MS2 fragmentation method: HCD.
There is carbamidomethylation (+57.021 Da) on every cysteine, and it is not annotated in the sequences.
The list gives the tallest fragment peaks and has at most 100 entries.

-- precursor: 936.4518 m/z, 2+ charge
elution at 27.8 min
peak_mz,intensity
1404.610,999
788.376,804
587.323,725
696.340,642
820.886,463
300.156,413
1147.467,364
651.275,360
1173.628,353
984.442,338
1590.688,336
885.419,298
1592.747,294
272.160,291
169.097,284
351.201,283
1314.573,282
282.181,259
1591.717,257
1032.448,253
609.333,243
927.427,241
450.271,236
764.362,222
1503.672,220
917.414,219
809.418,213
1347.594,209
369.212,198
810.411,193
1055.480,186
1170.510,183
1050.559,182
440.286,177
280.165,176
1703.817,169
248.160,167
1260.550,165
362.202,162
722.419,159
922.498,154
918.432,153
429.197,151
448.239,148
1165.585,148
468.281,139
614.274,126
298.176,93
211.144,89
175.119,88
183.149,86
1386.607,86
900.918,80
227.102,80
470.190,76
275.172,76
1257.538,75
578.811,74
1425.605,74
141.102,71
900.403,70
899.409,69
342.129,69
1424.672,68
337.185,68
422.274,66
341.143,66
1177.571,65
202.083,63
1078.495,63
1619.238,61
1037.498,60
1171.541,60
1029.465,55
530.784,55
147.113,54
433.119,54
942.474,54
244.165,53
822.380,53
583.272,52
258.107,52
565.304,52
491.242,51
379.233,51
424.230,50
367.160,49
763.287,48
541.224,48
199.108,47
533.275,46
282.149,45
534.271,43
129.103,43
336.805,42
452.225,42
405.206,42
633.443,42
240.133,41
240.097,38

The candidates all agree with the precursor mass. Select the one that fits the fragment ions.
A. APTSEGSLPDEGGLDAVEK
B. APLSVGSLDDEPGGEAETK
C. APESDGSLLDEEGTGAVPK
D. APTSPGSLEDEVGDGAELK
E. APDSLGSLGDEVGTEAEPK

Candidate B: APLSVGSLDDEPGGEAETK.

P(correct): 0.90
Fragment annotation: 147.113 (y1), 248.160 (y2), 448.239 (y4), 788.376 (y8), 917.414 (y9), 1032.448 (y10), 1147.467 (y11), 1260.550 (y12), 1347.594 (y13), 1404.610 (y14), 1503.672 (y15), 1703.817 (y17), 900.918 (y18²⁺), 169.097 (b2), 282.181 (b3), 369.212 (b4), 468.281 (b5), 129.103 (y1-H2O), 899.409 (y9-H2O), 900.403 (y9-NH3), 1386.607 (y14-H2O), 351.201 (b4-H2O), 450.271 (b5-H2O), 141.102 (a2), 440.286 (a5), 927.427 (p-H2O²⁺), 240.097 (internal GEA-H2O), 258.107 (internal GEA), 280.165 (internal PLS-H2O), 298.176 (internal PLS), 341.143 (internal EPGG), 342.129 (internal DEP), 541.224 (internal PGGEAE)